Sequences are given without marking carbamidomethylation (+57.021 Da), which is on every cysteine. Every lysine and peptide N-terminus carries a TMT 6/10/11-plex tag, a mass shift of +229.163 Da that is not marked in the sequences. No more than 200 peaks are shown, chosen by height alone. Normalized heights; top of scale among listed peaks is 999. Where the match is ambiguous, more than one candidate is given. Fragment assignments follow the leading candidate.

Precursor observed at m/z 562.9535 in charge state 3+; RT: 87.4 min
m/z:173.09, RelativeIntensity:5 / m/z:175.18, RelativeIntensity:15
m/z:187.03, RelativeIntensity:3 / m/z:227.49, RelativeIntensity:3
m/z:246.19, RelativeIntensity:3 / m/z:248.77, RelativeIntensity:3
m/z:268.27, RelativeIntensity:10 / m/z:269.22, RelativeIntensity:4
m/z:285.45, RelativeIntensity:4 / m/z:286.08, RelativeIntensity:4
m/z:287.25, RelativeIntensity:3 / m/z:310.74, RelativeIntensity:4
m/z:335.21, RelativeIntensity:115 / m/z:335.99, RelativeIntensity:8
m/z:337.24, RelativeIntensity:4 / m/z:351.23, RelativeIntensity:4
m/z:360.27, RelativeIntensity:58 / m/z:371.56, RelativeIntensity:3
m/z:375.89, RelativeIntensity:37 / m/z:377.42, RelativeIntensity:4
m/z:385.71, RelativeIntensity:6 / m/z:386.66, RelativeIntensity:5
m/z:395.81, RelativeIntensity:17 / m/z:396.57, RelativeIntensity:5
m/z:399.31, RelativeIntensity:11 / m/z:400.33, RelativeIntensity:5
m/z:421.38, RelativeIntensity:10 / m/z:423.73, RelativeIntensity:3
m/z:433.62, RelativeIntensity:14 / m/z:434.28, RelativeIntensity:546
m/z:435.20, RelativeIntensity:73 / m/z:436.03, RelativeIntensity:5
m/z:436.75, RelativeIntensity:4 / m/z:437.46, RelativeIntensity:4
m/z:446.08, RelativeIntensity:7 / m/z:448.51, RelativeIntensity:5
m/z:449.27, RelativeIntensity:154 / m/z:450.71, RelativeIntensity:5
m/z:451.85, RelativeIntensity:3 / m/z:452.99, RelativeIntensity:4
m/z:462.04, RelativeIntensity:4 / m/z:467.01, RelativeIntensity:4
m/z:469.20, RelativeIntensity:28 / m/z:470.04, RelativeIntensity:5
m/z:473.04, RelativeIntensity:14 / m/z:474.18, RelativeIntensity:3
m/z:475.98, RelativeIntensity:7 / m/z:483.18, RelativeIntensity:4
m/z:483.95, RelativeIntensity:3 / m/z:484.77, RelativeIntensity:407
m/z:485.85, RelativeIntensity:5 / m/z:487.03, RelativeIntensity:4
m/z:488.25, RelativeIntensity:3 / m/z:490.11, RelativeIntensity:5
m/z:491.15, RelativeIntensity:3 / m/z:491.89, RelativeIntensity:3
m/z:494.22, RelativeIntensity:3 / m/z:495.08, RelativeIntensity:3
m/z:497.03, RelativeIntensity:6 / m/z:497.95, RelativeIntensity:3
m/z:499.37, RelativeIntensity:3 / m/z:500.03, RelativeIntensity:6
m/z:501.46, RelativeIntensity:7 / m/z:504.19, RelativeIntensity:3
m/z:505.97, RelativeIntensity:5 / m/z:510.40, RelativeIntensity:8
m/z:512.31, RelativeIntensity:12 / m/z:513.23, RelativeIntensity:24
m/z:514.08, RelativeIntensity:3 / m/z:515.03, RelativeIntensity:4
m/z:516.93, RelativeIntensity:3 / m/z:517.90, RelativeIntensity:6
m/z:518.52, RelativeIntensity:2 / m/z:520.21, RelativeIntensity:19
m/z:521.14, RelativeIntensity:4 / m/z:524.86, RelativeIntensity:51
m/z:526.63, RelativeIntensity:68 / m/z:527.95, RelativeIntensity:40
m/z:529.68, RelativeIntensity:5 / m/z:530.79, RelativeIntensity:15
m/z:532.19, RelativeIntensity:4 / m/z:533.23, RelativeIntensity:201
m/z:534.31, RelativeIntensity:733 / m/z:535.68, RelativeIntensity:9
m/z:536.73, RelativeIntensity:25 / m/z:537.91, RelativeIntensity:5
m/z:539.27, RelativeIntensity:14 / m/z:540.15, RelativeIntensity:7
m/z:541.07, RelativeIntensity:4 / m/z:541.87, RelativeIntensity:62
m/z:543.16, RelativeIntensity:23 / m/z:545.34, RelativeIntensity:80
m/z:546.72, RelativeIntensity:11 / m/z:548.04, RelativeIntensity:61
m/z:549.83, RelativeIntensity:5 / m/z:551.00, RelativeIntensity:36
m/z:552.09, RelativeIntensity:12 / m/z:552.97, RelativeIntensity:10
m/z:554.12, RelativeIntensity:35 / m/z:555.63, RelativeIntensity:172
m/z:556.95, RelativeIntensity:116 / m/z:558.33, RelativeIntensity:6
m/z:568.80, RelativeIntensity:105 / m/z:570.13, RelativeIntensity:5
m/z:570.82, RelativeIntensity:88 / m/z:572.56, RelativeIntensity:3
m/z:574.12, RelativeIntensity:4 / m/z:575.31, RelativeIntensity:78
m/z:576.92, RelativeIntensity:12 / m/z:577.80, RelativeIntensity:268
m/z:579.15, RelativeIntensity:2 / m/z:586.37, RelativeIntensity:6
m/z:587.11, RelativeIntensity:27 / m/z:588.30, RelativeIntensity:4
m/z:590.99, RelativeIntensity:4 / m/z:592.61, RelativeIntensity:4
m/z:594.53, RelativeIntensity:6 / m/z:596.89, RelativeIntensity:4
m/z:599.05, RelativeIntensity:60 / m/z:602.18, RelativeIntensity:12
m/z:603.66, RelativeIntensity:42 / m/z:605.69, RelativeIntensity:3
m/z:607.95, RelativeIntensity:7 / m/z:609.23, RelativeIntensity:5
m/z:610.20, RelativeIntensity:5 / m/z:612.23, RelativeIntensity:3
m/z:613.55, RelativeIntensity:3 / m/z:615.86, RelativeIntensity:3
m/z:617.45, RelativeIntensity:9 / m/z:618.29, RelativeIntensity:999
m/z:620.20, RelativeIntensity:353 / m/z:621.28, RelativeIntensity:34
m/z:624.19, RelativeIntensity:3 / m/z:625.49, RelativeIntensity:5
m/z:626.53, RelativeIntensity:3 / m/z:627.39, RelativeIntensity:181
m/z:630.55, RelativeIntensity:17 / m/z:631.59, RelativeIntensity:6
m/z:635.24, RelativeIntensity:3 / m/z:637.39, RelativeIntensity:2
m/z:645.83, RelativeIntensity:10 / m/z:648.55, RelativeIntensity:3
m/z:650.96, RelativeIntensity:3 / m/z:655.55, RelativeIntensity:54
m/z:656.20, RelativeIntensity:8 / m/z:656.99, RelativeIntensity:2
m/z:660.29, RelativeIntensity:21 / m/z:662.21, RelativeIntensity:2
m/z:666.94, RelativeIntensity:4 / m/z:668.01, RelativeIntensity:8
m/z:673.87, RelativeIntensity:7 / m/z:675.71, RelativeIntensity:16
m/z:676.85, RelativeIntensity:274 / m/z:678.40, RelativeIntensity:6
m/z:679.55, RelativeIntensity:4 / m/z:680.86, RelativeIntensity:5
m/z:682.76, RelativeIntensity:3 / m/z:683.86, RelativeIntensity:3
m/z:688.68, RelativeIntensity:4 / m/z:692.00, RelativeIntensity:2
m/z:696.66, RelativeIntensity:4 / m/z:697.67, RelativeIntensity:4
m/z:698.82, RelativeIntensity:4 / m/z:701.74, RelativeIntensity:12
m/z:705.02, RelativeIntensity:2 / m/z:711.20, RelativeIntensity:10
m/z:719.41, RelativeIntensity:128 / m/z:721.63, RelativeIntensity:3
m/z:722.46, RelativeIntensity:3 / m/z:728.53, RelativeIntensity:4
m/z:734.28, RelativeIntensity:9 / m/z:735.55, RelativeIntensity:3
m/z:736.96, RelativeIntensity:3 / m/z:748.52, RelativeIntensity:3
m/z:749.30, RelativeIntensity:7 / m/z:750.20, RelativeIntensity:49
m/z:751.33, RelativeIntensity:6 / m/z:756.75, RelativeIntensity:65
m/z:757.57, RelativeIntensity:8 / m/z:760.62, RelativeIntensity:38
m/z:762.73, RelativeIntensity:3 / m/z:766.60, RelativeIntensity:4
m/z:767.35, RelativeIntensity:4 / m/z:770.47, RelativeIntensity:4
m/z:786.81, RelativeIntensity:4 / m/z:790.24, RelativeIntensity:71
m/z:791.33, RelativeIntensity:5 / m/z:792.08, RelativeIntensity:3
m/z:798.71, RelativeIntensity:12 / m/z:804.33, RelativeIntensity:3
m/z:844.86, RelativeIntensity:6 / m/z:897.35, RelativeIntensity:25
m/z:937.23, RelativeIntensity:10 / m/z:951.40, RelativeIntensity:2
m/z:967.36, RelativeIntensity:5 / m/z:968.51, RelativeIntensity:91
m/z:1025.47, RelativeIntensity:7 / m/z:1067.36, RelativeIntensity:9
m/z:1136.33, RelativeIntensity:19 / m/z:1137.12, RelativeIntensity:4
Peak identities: 335.21: y(2), 434.28: y(3), 533.23: y(4), 620.20: y(5), 719.41: y(6), 360.27: y(6)²⁺, 469.20: y(8)²⁺, 551.00: y(9)²⁺, 897.35: b(6), 449.27: b(6)²⁺, 968.51: b(7), 484.77: b(7)²⁺, 534.31: b(8)²⁺, 577.80: b(9)²⁺, 627.39: b(10)²⁺, 676.85: b(11)²⁺, 541.87: y(9)-H2O²⁺, 568.80: b(9)-H2O²⁺, 618.29: b(10)-H2O²⁺, 556.95: precursor-H2O³⁺, 435.20: y(3) iso1, 621.28: y(5) iso1
Putative peptide: GDGQYFAVSVVCR
Estimated probability: 0.99
Competing matches: nothing close
Mass error: -0.7 ppm; Explained intensity: 70%; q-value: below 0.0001; Source protein: Elongator complex protein 1 (Elp1, Q7TT37); Location: 202-214; Observed mass: 1685.839 Da; Order not shown by the fragments: G1-Q4, C12-R13

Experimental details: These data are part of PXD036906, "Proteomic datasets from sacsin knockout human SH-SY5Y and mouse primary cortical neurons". Species: Mus musculus. Proteins were cut into peptides with trypsin. Acquired with CID fragmentation. Low-resolution MS/MS; allow 0.5 m/z on fragment masses.